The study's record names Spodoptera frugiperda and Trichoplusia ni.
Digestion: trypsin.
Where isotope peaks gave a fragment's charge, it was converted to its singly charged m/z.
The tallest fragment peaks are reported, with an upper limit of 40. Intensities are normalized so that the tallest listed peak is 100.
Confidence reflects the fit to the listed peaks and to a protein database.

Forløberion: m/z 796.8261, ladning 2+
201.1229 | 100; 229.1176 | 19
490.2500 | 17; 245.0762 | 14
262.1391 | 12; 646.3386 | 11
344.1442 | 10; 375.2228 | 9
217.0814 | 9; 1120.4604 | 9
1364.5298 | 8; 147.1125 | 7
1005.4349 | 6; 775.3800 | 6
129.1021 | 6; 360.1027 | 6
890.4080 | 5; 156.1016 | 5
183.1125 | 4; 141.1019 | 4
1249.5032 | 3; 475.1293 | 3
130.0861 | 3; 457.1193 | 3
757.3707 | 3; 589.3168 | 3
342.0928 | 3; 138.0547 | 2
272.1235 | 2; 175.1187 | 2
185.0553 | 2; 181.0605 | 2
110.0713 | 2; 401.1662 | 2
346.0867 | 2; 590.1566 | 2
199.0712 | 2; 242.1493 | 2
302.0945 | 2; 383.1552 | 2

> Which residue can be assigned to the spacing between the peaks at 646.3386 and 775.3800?
The observed gap, 129.0414, agrees with the residue mass of glutamate (E), 129.0426.

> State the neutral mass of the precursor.
1591.638 Da, obtained as 2 × (m/z − 1.00728).

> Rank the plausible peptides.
{"DIDEDDDEGVDLDK": 0.99}

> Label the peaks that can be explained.
147.1125 y1, 262.1391 y2, 375.2228 y3, 490.2500 y4, 589.3168 y5, 646.3386 y6, 775.3800 y7, 890.4080 y8, 1005.4349 y9, 1120.4604 y10, 1249.5032 y11, 1364.5298 y12, 229.1176 b2, 344.1442 b3, 129.1021 y1-H2O, 130.0861 y1-NH3, 757.3707 y7-H2O, 201.1229 a2, 217.0814 internal DE-CO, 245.0762 internal DE, 272.1235 internal GVD, 342.0928 internal DED-H2O, 346.0867 internal DDD, 360.1027 internal DED, 401.1662 internal DEGV, 475.1293 internal DEDD

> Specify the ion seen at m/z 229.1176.
The peak at m/z 229.1176 comes from b2, that is, the first 2 residues (DI), charge 1+.

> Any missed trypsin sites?
Missed sites: 0.